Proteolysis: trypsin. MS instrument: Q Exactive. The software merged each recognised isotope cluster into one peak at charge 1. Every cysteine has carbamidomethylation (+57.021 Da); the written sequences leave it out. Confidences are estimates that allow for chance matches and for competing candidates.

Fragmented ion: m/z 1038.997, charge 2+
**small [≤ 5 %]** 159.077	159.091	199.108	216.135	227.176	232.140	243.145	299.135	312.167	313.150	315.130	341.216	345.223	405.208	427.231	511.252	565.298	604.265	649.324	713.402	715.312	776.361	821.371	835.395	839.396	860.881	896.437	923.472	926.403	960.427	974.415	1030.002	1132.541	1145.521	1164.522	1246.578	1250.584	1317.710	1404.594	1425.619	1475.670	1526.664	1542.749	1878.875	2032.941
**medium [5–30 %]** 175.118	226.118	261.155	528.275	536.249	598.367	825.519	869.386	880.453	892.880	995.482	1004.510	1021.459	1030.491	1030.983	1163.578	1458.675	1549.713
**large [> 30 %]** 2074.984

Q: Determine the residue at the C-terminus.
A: K (lysine).

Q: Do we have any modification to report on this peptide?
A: No, nothing to report.

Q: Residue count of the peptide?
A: Residue count: 19.

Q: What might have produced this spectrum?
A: TPSNKPAMSAEQWIMGSNK (confidence 0.99)

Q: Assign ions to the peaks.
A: immonium W at 159.091 | b2 at 199.108 | y2-H2O at 243.145 | y2 at 261.155 | PSN internal at 299.135 | y4 at 405.208 | PSNK internal at 427.231 | b5-NH3 at 511.252 | b5 at 528.275 | y5 at 536.249 | y6 at 649.324 | y15++ at 839.396 | y16++ at 896.437 | precursor-H2O++ at 1030.002 | precursor-NH3++ at 1030.491 | y11 at 1250.584 | y14 at 1549.713 | y17 at 1878.875

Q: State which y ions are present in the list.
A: y2, y4, y5, y6, y11, y14, y15, y16 and y17.

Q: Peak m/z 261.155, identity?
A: The peak at m/z 261.155 is y2: the last 2 residues (NK), charge 1+.

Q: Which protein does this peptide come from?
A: Coronin (NEMVEDRAFT_v1g206544, A7S473), residues 375 to 393.